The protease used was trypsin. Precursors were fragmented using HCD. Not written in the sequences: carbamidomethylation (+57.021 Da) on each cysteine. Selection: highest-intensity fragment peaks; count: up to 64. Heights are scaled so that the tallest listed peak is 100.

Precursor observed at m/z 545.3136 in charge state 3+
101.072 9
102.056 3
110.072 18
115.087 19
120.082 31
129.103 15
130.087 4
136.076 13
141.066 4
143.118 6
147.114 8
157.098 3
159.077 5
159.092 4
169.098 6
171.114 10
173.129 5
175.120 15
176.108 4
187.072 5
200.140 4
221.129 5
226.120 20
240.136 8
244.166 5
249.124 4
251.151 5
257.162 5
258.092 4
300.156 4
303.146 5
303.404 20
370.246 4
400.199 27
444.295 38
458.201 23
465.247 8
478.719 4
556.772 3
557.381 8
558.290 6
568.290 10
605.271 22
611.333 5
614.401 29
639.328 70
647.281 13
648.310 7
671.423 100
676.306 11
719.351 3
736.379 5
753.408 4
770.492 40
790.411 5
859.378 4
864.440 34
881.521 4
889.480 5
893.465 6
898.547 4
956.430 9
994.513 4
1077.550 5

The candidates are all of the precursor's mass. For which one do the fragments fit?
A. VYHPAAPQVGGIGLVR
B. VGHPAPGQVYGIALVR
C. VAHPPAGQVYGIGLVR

The answer is A. For the b and y ions, the match counts are 13 for A, 2 for B and 6 for C.

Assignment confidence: 99%
Assigned peaks: 671.423 -> y_7, 639.328 -> b_6, 770.492 -> y_8, 444.295 -> y_4, 864.440 -> b_8, 614.401 -> y_6, 400.199 -> b_3, 226.120 -> int(PQ), 110.072 -> immonium H, 175.120 -> y_1, 129.103 -> int(VG-CO), 136.076 -> immonium Y, 171.114 -> int(GI), 568.290 -> b_5, 101.072 -> immonium Q, 240.136 -> int(PAA), 557.381 -> y_5, 465.247 -> int(PAAPQ), 143.118 -> int(GI-CO), 169.098 -> int(PA), 736.379 -> b_7, 257.162 -> y_2-NH3, 1077.550 -> b_11, 611.333 -> a_6, 370.246 -> y_3-NH3, 881.521 -> y_9-NH3, 898.547 -> y_9, 157.098 -> int(VG)
Further peaks fit a co-eluting peptide: RGEDFAPCNYFQK [z=3] - 147.114 -> y_1, 458.201 -> b_4, 605.271 -> b_5, 676.306 -> b_6, 859.378 -> y_6, 956.430 -> y_7